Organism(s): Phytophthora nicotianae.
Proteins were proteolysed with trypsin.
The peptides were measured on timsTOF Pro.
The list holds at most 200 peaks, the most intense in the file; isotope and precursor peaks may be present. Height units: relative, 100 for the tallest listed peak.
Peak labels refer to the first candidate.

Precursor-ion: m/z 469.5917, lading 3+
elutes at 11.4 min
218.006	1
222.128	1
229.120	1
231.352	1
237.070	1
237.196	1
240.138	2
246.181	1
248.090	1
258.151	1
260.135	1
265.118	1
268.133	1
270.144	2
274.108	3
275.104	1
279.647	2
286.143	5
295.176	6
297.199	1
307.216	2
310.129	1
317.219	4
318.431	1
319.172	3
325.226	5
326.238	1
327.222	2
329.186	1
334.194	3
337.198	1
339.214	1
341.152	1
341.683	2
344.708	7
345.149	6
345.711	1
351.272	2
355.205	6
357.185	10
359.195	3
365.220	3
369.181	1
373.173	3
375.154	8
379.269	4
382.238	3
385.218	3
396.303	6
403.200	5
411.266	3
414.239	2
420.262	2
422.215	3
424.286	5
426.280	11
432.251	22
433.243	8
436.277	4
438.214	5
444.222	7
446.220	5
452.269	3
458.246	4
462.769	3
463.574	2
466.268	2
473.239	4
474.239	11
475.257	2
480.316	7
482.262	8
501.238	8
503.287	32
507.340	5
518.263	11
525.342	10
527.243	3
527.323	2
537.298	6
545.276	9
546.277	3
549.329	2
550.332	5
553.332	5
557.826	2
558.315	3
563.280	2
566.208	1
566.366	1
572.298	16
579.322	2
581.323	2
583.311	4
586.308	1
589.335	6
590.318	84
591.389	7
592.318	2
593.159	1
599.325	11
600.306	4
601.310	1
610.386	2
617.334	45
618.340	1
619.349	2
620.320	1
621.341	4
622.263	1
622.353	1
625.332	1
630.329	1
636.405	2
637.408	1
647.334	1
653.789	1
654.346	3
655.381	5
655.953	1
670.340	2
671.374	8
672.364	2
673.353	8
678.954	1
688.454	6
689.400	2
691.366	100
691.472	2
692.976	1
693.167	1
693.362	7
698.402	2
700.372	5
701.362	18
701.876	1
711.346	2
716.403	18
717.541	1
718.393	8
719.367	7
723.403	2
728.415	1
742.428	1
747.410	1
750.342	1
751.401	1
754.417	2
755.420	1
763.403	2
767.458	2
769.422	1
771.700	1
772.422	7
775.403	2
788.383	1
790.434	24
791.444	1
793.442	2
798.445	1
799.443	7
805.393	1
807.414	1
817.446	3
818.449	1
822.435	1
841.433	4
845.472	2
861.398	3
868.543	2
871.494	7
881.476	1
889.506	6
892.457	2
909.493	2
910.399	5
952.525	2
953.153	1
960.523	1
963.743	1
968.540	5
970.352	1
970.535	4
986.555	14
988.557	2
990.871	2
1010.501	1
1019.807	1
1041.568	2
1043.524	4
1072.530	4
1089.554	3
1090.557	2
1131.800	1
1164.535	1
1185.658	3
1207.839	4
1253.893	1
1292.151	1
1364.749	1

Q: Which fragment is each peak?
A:
| m/z | ion |
|---|---|
| 317.219 | y3 +VAK |
| 432.251 | y4 +D |
| 503.287 | y5 +A |
| 590.318 | y6 +S |
| 691.366 | y7 +T |
| 790.434 | y8 +V |
| 889.506 | y9 +V |
| 986.555 | y10 +P |
| 557.826 | y11++ +K |
| 622.353 | y12++ +E |
| 518.263 | b4 |
| 617.334 | b5 +V |
| 716.403 | b6 +V |
| 817.446 | b7 +T |
| 414.239 | y4-H2O |
| 673.353 | y7-H2O |
| 772.422 | y8-H2O |
| 871.494 | y9-H2O |
| 968.540 | y10-H2O |
| 275.104 | b2-H2O |
| 403.200 | b3-H2O |
| 501.238 | b4-NH3 |
| 599.325 | b5-H2O |
| 600.306 | b5-NH3 |
| 799.443 | b7-H2O |
| 1072.530 | b10-H2O |
| 586.308 | b11-H2O++ |
| 265.118 | a2 |
| 589.335 | a5 |
| 286.143 | internal ADV |
| 325.226 | internal KPV |
| 359.195 | internal VTSA |
| 373.173 | internal SADV |
| 375.154 | internal TSAD |
| 601.310 | b5-NH3 13C |
| 618.340 | b5 13C |
| 791.444 | y8 13C |
| 818.449 | b7 13C |

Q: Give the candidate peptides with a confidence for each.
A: YEKPVVTSADVAK
Assignment confidence: near certain

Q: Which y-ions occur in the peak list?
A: y3, y4, y5, y6, y7, y8, y9, y10, y11 and y12.

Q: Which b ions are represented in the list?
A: b4, b5, b6 and b7.